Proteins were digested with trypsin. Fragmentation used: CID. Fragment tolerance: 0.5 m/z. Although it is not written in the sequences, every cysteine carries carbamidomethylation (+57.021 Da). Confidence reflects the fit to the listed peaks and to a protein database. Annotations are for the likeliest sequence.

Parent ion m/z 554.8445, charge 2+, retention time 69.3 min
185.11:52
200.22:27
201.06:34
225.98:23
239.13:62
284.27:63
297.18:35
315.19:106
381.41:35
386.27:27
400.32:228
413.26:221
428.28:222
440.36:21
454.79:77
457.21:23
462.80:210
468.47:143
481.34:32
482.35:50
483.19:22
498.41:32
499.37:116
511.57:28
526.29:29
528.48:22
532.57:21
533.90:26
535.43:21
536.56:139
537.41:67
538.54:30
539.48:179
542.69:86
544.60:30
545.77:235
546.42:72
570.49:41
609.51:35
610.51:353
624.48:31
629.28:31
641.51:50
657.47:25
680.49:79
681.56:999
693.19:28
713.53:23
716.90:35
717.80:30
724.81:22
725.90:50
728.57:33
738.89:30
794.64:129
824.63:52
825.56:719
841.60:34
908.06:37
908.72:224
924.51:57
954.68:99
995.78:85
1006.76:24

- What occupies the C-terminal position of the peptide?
  K, that is, lysine.

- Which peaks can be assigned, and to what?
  [(381.41, "y3"), (468.47, "y4"), (539.48, "y5"), (610.51, "y6"), (681.56, "y7"), (794.64, "y8"), (908.72, "y9"), (995.78, "y10"), (498.41, "y10 2+"), (315.19, "b3"), (428.28, "b4"), (499.37, "b5"), (570.49, "b6"), (641.51, "b7"), (728.57, "b8"), (841.60, "b9"), (954.68, "b10"), (297.18, "b3-H2O"), (481.34, "b5-H2O"), (482.35, "b5-NH3"), (624.48, "b7-NH3"), (824.63, "b9-NH3"), (400.32, "a4"), (545.77, "p-H2O 2+")]

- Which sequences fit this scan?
  ISNIAAASLIK(+8.01) (0.99)

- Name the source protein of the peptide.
  5-methyltetrahydrofolate-homocysteine methyltransferase (metH, A0A0H3KAS5), residues 365 to 375.

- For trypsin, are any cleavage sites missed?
  There are none.